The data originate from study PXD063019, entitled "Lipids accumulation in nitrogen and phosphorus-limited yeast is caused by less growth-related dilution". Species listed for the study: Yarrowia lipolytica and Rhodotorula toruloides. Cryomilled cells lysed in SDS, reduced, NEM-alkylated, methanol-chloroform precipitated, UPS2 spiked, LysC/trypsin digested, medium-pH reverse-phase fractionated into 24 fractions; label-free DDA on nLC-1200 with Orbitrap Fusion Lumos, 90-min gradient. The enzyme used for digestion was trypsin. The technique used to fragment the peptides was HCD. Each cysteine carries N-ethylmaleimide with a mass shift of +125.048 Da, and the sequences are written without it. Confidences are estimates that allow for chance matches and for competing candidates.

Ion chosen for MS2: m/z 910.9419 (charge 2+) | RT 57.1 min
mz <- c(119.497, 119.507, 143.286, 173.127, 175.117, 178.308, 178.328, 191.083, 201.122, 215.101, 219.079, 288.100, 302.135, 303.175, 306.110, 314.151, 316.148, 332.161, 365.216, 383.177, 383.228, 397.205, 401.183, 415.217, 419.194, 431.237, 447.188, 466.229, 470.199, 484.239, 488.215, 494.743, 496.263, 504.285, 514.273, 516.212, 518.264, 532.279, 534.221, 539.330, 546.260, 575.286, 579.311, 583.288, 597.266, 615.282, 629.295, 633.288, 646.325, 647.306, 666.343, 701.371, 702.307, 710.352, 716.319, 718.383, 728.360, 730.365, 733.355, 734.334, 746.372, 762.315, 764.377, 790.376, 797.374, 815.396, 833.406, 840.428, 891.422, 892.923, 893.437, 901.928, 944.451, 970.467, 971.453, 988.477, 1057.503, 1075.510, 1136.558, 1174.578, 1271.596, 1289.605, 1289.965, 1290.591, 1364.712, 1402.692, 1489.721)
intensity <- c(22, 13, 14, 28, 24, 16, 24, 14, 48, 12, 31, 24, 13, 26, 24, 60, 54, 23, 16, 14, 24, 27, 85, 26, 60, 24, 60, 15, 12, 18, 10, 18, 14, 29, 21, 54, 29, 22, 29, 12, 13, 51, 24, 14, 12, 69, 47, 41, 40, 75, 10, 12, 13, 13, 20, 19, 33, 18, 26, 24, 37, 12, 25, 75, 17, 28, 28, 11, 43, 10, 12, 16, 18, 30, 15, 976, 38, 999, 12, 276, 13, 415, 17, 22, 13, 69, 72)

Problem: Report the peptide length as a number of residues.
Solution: Residues: 20.

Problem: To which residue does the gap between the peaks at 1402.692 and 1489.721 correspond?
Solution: Spacing 87.029 -> serine (S), residue mass 87.032.

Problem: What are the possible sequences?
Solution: LSMSLDVSPTGSAGSGAGAR (near certain, 99%)

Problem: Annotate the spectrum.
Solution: 173.127 = a2, 175.117 = y1, 191.083 = SM-CO internal, 201.122 = b2, 215.101 = DV internal, 219.079 = SM internal, 288.100 = SMS-H2O internal, 302.135 = DVS internal, 303.175 = y3, 306.110 = SMS internal, 314.151 = b3-H2O, 316.148 = SLD internal, 332.161 = b3, 401.183 = b4-H2O, 415.217 = SLDV internal, 419.194 = b4, 431.237 = y5, 447.188 = MSLD internal, 494.743 = y12^2+, 504.285 = a5, 514.273 = b5-H2O, 518.264 = y6, 532.279 = b5, 575.286 = y7, 629.295 = b6-H2O, 646.325 = y8, 647.306 = b6, 728.360 = b7-H2O, 733.355 = y9, 746.372 = b7, 790.376 = y10, 815.396 = b8-H2O, 833.406 = b8, 891.422 = y11, 901.928 = prec-H2O^2+, 970.467 = y12-H2O, 971.453 = y12-NH3, 988.477 = y12, 1057.503 = y13-H2O, 1075.510 = y13, 1174.578 = y14, 1271.596 = y15-H2O, 1289.605 = y15, 1402.692 = y16, 1489.721 = y17

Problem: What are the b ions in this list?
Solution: b2, b3, b4, b5, b6, b7 and b8.

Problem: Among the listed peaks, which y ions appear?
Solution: y1, y3, y5, y6, y7, y8, y9, y10, y11, y12, y13, y14, y15, y16 and y17.

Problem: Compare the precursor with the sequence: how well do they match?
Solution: Taking 910.9440 as the calculated m/z, the error equals -2.3 ppm.